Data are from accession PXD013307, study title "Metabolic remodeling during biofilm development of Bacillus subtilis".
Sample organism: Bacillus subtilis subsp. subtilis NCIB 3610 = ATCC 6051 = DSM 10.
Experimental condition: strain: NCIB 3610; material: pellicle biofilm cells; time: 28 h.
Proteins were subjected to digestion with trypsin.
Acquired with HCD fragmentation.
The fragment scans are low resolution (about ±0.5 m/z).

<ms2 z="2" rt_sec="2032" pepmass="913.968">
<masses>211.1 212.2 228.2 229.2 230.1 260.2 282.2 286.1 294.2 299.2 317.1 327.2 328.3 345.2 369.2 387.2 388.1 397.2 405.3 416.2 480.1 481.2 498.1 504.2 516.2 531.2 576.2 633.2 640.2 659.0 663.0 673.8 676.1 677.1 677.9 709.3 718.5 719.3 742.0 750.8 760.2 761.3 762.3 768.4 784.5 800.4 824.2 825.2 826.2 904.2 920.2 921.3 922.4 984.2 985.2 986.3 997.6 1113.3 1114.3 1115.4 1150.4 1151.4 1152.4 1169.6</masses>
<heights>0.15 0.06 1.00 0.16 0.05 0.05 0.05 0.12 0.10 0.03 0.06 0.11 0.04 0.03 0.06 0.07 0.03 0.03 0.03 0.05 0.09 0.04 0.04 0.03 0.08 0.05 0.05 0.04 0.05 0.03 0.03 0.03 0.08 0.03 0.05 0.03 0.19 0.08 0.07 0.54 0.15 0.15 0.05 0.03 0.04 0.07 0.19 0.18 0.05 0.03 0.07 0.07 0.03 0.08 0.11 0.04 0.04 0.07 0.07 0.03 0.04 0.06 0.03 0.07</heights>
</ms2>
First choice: MQGVEIGDKHVEVMVR
Probability: 0.90
Elemental formula: C77H131N23O24S2
Calculated mass: 1825.9179 Da
Bond coverage: 8 of 15
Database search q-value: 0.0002
From protein: DNA-directed RNA polymerase subunit beta' (rpoC, P37871)
Neutral mass: 1825.921 Da
Order not shown by the fragments: M1-Q2, E5-I6, G7-D8, K9-V11, M14-R16
Matched peaks: b2 at 260.2 | b3-H2O at 299.2 | b3 at 317.1 | y3-H2O at 387.2 | y3 at 405.3 | b4 at 416.2 | y4 at 504.2 | y5 at 633.2 | b6-H2O at 640.2 | y8 at 997.6 | y10 at 1169.6